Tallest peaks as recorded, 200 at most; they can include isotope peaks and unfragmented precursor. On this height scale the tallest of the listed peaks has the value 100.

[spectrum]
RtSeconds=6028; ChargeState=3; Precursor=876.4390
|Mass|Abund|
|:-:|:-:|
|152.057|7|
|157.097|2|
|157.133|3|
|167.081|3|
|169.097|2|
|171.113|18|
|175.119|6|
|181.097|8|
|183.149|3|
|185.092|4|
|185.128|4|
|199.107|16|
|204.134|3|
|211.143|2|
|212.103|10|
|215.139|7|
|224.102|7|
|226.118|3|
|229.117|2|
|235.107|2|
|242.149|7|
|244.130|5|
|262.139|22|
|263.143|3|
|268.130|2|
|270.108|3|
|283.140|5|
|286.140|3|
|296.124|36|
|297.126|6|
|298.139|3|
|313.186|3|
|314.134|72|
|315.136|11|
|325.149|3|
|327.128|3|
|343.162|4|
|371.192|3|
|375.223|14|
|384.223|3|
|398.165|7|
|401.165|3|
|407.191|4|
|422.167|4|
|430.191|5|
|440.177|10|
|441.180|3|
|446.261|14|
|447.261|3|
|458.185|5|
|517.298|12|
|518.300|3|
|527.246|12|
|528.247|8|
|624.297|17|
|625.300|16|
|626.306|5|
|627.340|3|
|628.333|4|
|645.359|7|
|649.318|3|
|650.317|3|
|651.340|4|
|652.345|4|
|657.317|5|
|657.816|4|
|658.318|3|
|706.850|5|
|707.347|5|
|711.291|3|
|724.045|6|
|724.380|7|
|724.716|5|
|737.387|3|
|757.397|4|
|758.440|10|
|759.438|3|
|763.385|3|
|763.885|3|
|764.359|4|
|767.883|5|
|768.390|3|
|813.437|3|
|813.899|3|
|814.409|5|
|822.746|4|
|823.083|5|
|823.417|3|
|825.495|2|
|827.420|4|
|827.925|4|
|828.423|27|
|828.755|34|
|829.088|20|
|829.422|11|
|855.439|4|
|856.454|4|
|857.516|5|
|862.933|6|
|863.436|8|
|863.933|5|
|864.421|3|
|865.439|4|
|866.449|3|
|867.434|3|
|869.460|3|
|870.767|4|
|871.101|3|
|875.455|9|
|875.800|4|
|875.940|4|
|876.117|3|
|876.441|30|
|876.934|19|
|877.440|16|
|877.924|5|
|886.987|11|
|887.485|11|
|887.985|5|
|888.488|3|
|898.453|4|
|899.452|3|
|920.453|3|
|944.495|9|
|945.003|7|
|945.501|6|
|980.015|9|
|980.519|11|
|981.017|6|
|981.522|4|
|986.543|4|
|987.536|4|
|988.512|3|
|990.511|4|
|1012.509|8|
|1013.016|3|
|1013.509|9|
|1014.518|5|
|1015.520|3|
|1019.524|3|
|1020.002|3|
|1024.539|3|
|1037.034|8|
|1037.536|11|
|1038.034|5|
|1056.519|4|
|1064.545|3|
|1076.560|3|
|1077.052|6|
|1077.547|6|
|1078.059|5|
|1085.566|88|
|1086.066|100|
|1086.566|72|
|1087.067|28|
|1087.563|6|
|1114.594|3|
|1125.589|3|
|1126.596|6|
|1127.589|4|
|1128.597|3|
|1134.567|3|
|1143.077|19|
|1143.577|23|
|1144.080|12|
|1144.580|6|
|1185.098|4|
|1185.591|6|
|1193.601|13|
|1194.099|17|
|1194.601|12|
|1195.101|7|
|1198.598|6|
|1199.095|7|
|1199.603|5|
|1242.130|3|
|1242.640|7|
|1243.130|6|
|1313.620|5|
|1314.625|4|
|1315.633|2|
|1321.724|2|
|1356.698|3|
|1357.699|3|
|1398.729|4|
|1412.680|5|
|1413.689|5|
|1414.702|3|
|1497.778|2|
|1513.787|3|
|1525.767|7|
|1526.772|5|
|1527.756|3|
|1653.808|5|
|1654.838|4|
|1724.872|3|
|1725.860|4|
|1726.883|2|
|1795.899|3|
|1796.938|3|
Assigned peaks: b3-H2O 224.102 | y2-H2O 244.130 | y2 262.139 | y2 M+1 263.143 | internal-SPT-H2O 268.130 | internal-PNA 283.140 | internal-SPT 286.140 | internal-PTD-H2O 296.124 | internal-PTD-H2O M+1 297.126 | internal-LQA 313.186 | internal-PTD 314.134 | internal-PTD M+1 315.136 | b4-H2O 325.149 | internal-DPN 327.128 | b4 343.162 | internal-AAID 371.192 | y3 375.223 | internal-LQAA 384.223 | internal-DPNA 398.165 | internal-SPTD 401.165 | b5-H2O 440.177 | b5-H2O M+1 441.180 | y4 446.261 | y4 M+1 447.261 | b5 458.185 | y5 517.298 | y5 M+1 518.300 | y6-H2O 627.340 | y6-NH3 628.333 | y6 645.359 | internal-PNADFL 658.318 | y7 758.440 | y7 M+1 759.438 | y23^3 828.423 | y23^3 M+1 828.755 | y23^3 M+2 829.088 | y23^3 M+3 829.422 | y8 857.516 | parent-NH3^3 870.767 | parent-NH3^3 M+1 871.101 | parent^3 876.441 | y16^2 886.987 | y16^2 M+1 887.485 | y16^2 M+2 887.985 | y16^2 M+3 888.488 | y17^2 944.495 | y17^2 M+1 945.003 | y17^2 M+2 945.501 | y18^2 980.015 | y18^2 M+1 980.519 | y18^2 M+2 981.017 | y18^2 M+3 981.522 | y9 986.543 | y19^2 1037.034 | y19^2 M+1 1037.536 | y19^2 M+2 1038.034 | y20-H2O^2 1076.560 | y20-NH3^2 1077.052 | y20-NH3^2 M+1 1077.547 | y20^2 1085.566 | y20^2 M+1 1086.066 | y20^2 M+2 1086.566 | y20^2 M+3 1087.067 | y10 1114.594 | y21-NH3^2 1134.567 | y21^2 1143.077 | y21^2 M+1 1143.577 | y21^2 M+2 1144.080 | y21^2 M+3 1144.580 | y22-NH3^2 1185.098 | y22-NH3^2 M+1 1185.591 | y22^2 1193.601 | y22^2 M+1 1194.099 | y22^2 M+2 1194.601 | y22^2 M+3 1195.101 | y23^2 1242.130 | y23^2 M+1 1242.640 | y13 1356.698 | y13 M+1 1357.699
Leading candidate: GSPTDPNADFLRGGQQEVLQAAIDK 0.99
PTMs: none
Mass error: -1.3 ppm
Explained intensity: 62%
Cleavages seen: 18 of 24
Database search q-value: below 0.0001
From protein: D-xylose-binding periplasmic protein (xylF, Q5LV41)
Protein positions: 152-176
Organism: Ruegeria pomeroyi
Observed mass: 2626.295 Da
Stretches of unproven order: G1-S2, F10-R12, G13-Q15, D24-K25
Apparently also in the isolation window: ISALHEVDFLPPPDAQ, charge 2, m/z 874.95; its peaks: y4 430.191 | y5 527.246 | y6 624.297 | y7 737.387 | b8 865.439 | b9 1012.509 | b10 1125.589

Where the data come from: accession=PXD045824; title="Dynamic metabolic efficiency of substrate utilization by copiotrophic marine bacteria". The study covers Alteromonas macleodii and Ruegeria pomeroyi DSS-3. Conditions of this sample: strain: DSS-3; material: cells; medium: glucose + acetate. enzyme=trypsin. The instrument was Orbitrap Fusion.